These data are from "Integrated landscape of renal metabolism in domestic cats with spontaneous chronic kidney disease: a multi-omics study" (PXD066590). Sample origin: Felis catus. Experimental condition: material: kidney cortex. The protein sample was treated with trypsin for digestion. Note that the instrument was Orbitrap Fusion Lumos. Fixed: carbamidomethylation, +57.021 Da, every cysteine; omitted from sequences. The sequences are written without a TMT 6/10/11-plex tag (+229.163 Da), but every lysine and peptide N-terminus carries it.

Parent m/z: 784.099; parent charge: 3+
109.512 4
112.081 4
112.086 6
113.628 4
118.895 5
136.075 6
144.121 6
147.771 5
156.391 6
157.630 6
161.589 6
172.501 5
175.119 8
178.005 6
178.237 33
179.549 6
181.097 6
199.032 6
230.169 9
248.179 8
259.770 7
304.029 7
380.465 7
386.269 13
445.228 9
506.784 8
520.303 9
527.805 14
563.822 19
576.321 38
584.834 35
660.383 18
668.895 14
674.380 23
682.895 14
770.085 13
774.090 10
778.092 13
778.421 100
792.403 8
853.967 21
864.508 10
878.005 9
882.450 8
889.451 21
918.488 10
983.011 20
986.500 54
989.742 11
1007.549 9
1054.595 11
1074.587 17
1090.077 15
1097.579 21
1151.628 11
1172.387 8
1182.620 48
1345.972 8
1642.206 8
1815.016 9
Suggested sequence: REEAPSLRPVPPPVSGGGYR
ID confidence: confident, 99%
PTMs: only the fixed ones | Bond coverage: 10 of 19 | Protein: Fibrinogen beta chain (FGB, A0ABI7Z0Z5) | Order taken from the database: A4-L7, P9-V10, P13-V14, S15-Y19
Ion assignments: 175.12 -> y1; 792.40 -> y8; 889.45 -> y9; 445.23 -> y9^2; 986.50 -> y10; 1182.62 -> y12; 853.97 -> y17^2; 918.49 -> y18^2; 983.01 -> y19^2; 386.27 -> b1; 506.78 -> b7^2; 584.83 -> b8^2; 682.90 -> b10^2; 878.01 -> b14^2; 882.45 -> b6-NH3; 1151.63 -> b8-NH3; 576.32 -> b8-NH3^2; 674.38 -> b10-NH3^2; 778.09 -> precursor-H2O^3; 778.42 -> precursor-NH3^3; 112.09 -> immonium R-NH3; 136.08 -> immonium Y; 230.17 -> tag ion